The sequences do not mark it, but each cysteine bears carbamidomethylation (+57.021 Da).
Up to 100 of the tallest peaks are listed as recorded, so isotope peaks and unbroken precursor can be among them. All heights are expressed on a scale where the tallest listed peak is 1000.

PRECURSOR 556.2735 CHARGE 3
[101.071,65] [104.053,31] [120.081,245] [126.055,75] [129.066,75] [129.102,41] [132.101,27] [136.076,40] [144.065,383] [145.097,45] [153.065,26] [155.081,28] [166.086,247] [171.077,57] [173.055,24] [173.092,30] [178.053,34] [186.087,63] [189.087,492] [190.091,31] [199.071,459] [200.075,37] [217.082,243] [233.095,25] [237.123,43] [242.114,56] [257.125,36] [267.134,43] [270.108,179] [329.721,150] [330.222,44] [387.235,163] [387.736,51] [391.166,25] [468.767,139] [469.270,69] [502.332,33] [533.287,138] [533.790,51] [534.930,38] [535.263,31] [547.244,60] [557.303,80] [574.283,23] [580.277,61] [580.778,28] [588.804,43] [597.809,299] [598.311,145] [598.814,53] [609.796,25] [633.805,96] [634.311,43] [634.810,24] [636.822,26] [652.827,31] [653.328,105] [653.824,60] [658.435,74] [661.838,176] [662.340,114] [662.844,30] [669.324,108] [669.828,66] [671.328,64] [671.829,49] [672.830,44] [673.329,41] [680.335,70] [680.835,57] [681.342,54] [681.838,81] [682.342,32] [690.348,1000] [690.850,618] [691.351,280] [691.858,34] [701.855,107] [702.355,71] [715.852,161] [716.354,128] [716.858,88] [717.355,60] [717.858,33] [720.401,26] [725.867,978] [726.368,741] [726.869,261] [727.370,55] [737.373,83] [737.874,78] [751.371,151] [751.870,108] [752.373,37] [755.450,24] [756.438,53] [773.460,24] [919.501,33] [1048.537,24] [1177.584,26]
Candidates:
1. DTAGQEEYDRLRTL (very strong)
PTMs: none
Formula: C69H111N21O27
Calculated monoisotopic mass: 1665.7958 Da
Explained intensity: 69%
From protein: Rho-related GTP-binding protein RhoG (RHOG, P84095)
Species: Homo sapiens
Precursor neutral mass: 1665.799 Da
Fragment assignments: 101.071 imm Q; 129.066 int AG; 132.101 y1; 136.076 imm Y; 145.097 int TA-CO; 155.081 int TA-H2O; 173.092 int TA; 186.087 int GQ; 189.087 a2; 190.091 a2 13C; 199.071 b2-H2O; 200.075 b2-H2O 13C; 217.082 b2; 257.125 int AGQ; 270.108 b3-H2O; 329.721 y5(2+); 330.222 y5(2+) 13C; 387.235 y6(2+); 387.736 y6(2+) 13C; 468.767 y7(2+); 469.270 y7(2+) 13C; 502.332 y4; 533.287 y8(2+); 533.790 y8(2+) 13C; 588.804 y9-H2O(2+); 597.809 y9(2+); 598.311 y9(2+) 13C; 598.814 y9(2+) 13C2; 652.827 y10-H2O(2+); 653.328 y10-NH3(2+); 653.824 y10-NH3(2+) 13C; 658.435 y5; 661.838 y10(2+); 662.340 y10(2+) 13C; 662.844 y10(2+) 13C2; 681.838 y11-NH3(2+); 682.342 y11-NH3(2+) 13C; 690.348 y11(2+); 690.850 y11(2+) 13C; 691.351 y11(2+) 13C2; 691.858 y11(2+) 13C3; 725.867 y12(2+); 726.368 y12(2+) 13C; 726.869 y12(2+) 13C2; 727.370 y12(2+) 13C3; 755.450 y6-H2O; 756.438 y6-NH3; 773.460 y6; 919.501 y7-NH3; 1048.537 y8-NH3; 1177.584 y9-NH3

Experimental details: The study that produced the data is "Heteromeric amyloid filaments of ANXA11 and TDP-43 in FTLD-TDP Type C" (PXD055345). organism=Homo sapiens. Sample details: material: prefrontal cortex, sarkosyl-insoluble filament extract; clinical group: FTLD-TDP type C; extract: sarkosyl-insoluble, chymotrypsin digest; fraction: 1. Proteolysis was carried out with chymotrypsin. Run on Q Exactive Plus, fragmented with HCD.